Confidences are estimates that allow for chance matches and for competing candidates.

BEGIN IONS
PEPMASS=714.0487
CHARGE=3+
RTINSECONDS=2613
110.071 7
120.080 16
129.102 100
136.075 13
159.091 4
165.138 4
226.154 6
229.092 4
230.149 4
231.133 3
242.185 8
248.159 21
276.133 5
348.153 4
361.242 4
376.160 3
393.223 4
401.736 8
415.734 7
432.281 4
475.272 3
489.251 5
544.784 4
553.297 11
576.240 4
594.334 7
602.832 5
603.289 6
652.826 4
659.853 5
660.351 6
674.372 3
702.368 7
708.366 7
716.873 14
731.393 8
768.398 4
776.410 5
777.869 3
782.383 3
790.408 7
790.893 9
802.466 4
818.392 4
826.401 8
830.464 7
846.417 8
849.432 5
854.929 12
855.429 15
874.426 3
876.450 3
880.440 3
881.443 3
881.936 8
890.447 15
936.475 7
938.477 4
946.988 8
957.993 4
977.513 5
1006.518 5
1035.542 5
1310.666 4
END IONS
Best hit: KPPRDHVFQVNNFEALKT [0.99]
Intensity explained: 57%
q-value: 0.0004
Source protein: Integrin alpha-M (ITGAM, P11215)
Location: 306-323
Taxon: Homo sapiens
Order taken from the database: P3-D5, F8-Q9, K17-T18
Identified fragments: 110.071 is immonium H; 120.080 is immonium F; 226.154 is b(2); 229.092 is internal-NN; 230.149 is y(2)-H2O; 231.133 is y(2)-NH3; 242.185 is internal-LK; 248.159 is y(2); 276.133 is internal-FQ; 348.153 is internal-FEA; 361.242 is y(3); 376.160 is internal-NNF; 415.734 is b(7) 2+; 432.281 is y(4); 544.784 is b(9)-NH3 2+; 553.297 is b(9) 2+; 594.334 is b(5); 602.832 is b(10) 2+; 659.853 is b(11) 2+; 660.351 is b(11) 2+ 13C; 702.368 is internal-PPRDHV; 708.366 is precursor-NH3 3+; 716.873 is b(12) 2+; 731.393 is b(6); 790.408 is b(13) 2+; 802.466 is a(7); 830.464 is b(7); 846.417 is b(14)-NH3 2+; 854.929 is b(14) 2+; 855.429 is b(14) 2+ 13C; 881.443 is b(15)-H2O 2+; 881.936 is b(15)-NH3 2+; 890.447 is b(15) 2+; 936.475 is y(8); 938.477 is b(16)-NH3 2+; 946.988 is b(16) 2+; 957.993 is y(16) 2+; 1006.518 is y(17) 2+; 1035.542 is y(9); 1310.666 is y(11)

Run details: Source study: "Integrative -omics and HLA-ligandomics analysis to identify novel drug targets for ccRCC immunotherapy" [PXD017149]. The sample was prepared from Homo sapiens. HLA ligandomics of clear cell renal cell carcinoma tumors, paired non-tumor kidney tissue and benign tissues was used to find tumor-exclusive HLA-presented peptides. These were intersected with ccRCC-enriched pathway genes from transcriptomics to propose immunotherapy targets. Conditions of this sample: material: tumor tissue; clinical group: clear cell renal cell carcinoma; extract: HLA class II peptides (Tü39 and L243 immunoprecipitation). Peptides analyzed as is, no protease digest. Note that the data were acquired on LTQ Orbitrap with HCD fragmentation.